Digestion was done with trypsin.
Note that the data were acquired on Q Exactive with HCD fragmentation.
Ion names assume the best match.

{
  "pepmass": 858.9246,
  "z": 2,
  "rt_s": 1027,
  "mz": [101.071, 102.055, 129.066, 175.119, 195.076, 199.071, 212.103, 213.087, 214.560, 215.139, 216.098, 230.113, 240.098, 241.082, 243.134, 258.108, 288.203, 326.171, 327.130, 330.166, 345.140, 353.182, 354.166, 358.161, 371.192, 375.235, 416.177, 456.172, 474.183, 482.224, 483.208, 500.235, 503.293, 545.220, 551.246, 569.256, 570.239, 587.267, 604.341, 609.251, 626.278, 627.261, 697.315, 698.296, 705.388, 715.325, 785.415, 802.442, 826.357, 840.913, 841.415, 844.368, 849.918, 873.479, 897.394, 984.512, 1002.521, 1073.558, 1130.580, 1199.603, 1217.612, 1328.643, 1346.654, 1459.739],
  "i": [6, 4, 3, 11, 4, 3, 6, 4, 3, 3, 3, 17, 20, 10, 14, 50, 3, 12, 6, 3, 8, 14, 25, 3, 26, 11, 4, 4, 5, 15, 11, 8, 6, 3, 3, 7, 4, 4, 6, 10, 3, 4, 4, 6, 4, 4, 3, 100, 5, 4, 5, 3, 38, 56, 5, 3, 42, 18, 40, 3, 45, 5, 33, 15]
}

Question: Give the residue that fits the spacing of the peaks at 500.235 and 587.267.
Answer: Taking the difference yields 87.032, in agreement with serine (S), residue mass 87.032.

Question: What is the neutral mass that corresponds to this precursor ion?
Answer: Neutral mass: 1715.835 Da; formula: (m/z − 1.00728) × 2.

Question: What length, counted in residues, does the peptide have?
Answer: 16 residues long.

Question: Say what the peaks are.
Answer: 175.12 (y1); 288.20 (y2); 375.24 (y3); 503.29 (y4); 604.34 (y5); 705.39 (y6); 802.44 (y7); 873.48 (y8); 1002.52 (y9); 1073.56 (y10); 1130.58 (y11); 1217.61 (y12); 1346.65 (y13); 1459.74 (y14); 258.11 (b2); 371.19 (b3); 500.24 (b4); 587.27 (b5); 715.33 (b7); 844.37 (b8); 785.42 (y7-17); 984.51 (y9-18); 1199.60 (y12-18); 1328.64 (y13-18); 240.10 (b2-18); 241.08 (b2-17); 353.18 (b3-18); 354.17 (b3-17); 482.22 (b4-18); 483.21 (b4-17); 569.26 (b5-18); 570.24 (b5-17); 626.28 (b6-18); 627.26 (b6-17); 697.32 (b7-18); 698.30 (b7-17); 826.36 (b8-18); 897.39 (b9-18); 101.07 (a1); 230.11 (a2); 849.92 (parent-18^2); 129.07 (internal-GA); 215.14 (internal-EI-28); 216.10 (internal-QS); 243.13 (internal-EI); 330.17 (internal-IES); 345.14 (internal-ESGA); 102.06 (immonium E)

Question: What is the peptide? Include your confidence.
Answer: QEIESGAEAPTTQSIR (confident, 99%)

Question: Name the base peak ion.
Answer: m/z 802.442 is due to y7, that is, the last 7 residues (PTTQSIR), charge 1+.

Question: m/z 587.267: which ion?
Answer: That's b5 at m/z 587.267, in other words the first 5 residues (QEIES), charge 1+.

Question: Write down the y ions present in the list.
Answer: y1, y2, y3, y4, y5, y6, y7, y8, y9, y10, y11, y12, y13 and y14.